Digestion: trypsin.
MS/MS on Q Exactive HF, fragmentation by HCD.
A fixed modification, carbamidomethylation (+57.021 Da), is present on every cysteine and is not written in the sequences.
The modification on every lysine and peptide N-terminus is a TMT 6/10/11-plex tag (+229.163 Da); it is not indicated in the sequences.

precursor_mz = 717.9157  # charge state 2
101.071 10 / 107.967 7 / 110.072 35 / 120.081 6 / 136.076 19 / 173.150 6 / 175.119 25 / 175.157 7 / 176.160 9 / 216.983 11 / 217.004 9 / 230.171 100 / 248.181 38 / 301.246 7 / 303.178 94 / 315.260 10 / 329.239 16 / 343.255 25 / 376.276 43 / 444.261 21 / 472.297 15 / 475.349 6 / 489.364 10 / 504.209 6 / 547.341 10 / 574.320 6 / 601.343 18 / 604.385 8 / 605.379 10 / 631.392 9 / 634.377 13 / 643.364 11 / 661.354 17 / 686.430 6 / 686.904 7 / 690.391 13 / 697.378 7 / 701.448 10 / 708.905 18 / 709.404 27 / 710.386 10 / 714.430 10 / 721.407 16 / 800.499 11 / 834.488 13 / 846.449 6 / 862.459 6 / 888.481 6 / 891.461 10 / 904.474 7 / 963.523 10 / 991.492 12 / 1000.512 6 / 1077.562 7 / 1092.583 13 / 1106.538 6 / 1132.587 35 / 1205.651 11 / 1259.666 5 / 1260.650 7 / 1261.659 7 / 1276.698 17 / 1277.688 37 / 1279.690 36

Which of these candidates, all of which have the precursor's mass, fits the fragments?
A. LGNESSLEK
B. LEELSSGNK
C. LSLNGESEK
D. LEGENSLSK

Choose B, LEELSSGNK. Matching the b and y ions to the spectrum gives 4 for A, 12 for B, 5 for C and 5 for D.

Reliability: firm, 99%
Explained peaks:
- 230.171: tag ion
- 315.260: a1
- 343.255: b1
- 376.276: y1
- 472.297: b2
- 547.341: y3
- 601.343: b3
- 634.377: y4
- 686.430: a4
- 708.905: p-H2O²⁺
- 709.404: p-NH3²⁺
- 714.430: b4
- 721.407: y5
- 834.488: y6
- 888.481: b6
- 963.523: y7
- 1092.583: y8